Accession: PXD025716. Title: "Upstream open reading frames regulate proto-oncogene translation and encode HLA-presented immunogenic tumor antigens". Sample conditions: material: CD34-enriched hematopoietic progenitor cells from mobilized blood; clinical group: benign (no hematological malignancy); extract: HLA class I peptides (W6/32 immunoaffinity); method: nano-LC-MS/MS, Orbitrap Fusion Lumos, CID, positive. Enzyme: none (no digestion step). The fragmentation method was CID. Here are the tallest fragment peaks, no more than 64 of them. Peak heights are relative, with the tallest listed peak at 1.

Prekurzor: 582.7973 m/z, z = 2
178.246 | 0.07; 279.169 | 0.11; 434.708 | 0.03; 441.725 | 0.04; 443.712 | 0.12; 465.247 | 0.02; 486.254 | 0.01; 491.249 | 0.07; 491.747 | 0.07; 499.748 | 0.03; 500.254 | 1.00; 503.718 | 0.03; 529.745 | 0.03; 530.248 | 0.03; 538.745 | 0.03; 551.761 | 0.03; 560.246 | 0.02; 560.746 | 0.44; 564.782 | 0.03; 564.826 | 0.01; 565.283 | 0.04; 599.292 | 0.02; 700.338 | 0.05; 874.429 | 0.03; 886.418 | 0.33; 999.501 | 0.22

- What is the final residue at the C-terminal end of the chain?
  Residue: phenylalanine (F).

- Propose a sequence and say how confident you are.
  HYALNTWLF - 0.99

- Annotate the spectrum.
  500.25: b(8)++; 886.42: b(7); 999.50: b(8); 443.71: b(7)++; 279.17: y(2); 491.75: b(8)-H2O++ M+1; 491.25: b(8)-H2O++; 700.34: b(6); 434.71: b(7)-H2O++; 599.29: b(5); 465.25: y(3)

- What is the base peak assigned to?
  The signal at m/z 500.254 is annotated b(8)++: the first 8 residues (HYALNTWL), charge 2+.